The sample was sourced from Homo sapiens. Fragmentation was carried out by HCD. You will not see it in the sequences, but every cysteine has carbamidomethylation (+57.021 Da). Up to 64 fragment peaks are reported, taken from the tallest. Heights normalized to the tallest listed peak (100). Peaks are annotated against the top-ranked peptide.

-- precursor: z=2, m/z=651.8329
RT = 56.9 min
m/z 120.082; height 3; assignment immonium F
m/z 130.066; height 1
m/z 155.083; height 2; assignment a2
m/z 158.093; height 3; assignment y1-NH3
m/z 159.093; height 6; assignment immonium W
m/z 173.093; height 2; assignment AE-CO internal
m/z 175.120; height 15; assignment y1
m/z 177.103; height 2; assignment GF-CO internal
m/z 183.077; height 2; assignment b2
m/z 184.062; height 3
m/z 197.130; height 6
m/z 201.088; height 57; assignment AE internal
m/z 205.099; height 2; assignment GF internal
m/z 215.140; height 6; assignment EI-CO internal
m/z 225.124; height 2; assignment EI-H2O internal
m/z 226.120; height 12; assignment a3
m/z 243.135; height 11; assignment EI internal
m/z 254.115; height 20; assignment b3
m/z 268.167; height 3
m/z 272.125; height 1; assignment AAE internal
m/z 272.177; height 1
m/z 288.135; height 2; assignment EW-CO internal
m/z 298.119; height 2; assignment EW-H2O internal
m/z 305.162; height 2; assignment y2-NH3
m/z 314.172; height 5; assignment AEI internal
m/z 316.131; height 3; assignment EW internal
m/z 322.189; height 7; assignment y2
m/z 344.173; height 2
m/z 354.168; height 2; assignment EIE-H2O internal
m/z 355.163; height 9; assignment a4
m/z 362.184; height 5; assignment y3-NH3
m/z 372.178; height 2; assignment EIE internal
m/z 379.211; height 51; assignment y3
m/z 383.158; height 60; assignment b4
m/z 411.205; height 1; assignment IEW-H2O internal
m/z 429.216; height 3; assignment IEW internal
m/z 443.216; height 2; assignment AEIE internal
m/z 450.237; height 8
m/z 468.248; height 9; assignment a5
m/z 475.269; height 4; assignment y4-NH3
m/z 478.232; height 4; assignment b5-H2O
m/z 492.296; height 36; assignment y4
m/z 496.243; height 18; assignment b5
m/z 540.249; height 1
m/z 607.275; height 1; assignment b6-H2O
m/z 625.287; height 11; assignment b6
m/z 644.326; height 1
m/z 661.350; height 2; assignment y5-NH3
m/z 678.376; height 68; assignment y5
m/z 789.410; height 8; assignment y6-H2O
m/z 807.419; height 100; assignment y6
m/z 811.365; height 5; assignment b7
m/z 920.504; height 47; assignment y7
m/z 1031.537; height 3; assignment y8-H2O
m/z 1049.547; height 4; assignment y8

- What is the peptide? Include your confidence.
  [-17.0265]-QAAEIEWLGFR
Estimated probability: 99%
Other contenders: n/a

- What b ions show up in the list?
  b2, b3, b4, b5, b6 and b7.

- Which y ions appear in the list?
  y1, y2, y3, y4, y5, y6, y7 and y8.

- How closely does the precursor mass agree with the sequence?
  Theory gives m/z 651.8275; the error is then +8.3 ppm.

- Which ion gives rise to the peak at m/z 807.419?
  m/z 807.419 corresponds to y6, i.e. the last 6 residues (EWLGFR), charge 1+.